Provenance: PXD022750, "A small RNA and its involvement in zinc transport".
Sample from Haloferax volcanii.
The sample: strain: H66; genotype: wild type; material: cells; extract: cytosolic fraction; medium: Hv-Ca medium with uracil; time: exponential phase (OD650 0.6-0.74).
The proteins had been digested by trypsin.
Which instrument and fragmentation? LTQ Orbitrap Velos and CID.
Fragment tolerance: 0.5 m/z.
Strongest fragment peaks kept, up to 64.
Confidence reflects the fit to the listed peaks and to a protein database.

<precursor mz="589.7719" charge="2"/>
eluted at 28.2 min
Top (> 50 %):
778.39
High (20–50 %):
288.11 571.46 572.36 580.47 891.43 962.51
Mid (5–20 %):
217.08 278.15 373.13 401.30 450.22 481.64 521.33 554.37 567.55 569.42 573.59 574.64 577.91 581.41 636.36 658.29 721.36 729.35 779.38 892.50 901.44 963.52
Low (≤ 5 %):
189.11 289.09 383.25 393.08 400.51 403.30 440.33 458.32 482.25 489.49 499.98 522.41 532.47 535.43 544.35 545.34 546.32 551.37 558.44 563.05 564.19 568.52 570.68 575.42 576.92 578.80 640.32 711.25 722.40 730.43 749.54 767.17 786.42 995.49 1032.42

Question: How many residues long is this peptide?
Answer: Residue count: 12.

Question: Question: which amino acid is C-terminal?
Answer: Lysine, K.

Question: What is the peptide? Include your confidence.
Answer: {"SEALGEAAGDMK": "99%"}

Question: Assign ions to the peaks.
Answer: a2 at 189.11 | b2 at 217.08 | y2 at 278.15 | b3 at 288.11 | a4 at 373.13 | b4-H2O at 383.25 | y3 at 393.08 | b4 at 401.30 | b5-H2O at 440.33 | y4 at 450.22 | b5 at 458.32 | y10^2 at 481.64 | y5 at 521.33 | y5 iso1 at 522.41 | y11^2 at 546.32 | b6-H2O at 569.42 | precursor-H2O^2 at 580.47 | b7-H2O at 640.32 | b7 at 658.29 | b8-H2O at 711.25 | y7 at 721.36 | y7 iso1 at 722.40 | b8 at 729.35 | b8 iso1 at 730.43 | y8 at 778.39 | y8 iso1 at 779.38 | b9 at 786.42 | y9 at 891.43 | y9 iso1 at 892.50 | b10 at 901.44 | y10 at 962.51 | y10 iso1 at 963.52 | b11 at 1032.42